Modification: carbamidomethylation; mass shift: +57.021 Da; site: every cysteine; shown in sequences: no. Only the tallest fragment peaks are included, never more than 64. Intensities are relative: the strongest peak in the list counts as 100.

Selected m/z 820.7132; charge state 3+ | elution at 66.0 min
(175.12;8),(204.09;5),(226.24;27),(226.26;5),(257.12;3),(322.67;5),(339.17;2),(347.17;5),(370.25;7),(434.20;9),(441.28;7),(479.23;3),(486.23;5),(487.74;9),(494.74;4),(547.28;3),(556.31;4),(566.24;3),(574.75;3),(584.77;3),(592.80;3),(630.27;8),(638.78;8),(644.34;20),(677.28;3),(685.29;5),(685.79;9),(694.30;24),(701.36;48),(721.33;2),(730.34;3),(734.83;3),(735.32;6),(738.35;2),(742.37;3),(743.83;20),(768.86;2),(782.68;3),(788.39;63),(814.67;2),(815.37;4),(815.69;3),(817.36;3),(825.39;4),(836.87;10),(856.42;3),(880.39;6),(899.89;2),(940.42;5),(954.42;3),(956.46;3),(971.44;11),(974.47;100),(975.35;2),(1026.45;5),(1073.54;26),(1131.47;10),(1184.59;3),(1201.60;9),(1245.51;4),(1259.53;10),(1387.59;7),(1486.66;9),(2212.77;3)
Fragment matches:
175.12  y_1
257.12  int. QQ
322.67  y_6++
347.17  y_3
370.25  b_3
434.20  y_4
441.28  b_4
479.23  y_9-NH3++
486.23  b_9++
487.74  y_9++
547.28  y_5
556.31  b_5
566.24  b_10++
630.27  b_11++
644.34  y_6
685.29  b_12-H2O++
685.79  b_12-NH3++
694.30  b_12++
701.36  y_7
734.83  b_13-H2O++
735.32  b_13-NH3++
742.37  b_7
743.83  b_13++
788.39  y_8
836.87  b_14++
856.42  b_8
880.39  b_15++
899.89  b_16-H2O++
954.42  b_9-NH3
956.46  y_9-H2O
971.44  b_9
974.47  y_9
1073.54  y_10
1131.47  b_10
1201.60  y_11
1259.53  b_11
1387.59  b_12
1486.66  b_13
Proposed peptide: KIQAN(deam)GENDCQQVWSGPLSGDR (confident)
Chemical formula: C101H158N32O38S | Calculated monoisotopic mass: 2459.1136 Da | Intensity explained: 81% | Cleavages seen: 17 of 21 | Observed mass: 2459.118 Da | Residues whose order the peaks leave open: K1-Q3, G6-E7, G20-D21

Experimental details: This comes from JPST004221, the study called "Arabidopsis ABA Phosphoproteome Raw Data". The sample material stems from Arabidopsis thaliana. Sample details: strain: Col-0; genotype: wild type; material: root; treatment: abscisic acid (ABA); dose: 50 µM; time: 0 min; extract: phosphopeptide enrichment (HAMMOC). Proteins were digested with trypsin. The instrument was Q Exactive, and the fragmentation method was HCD.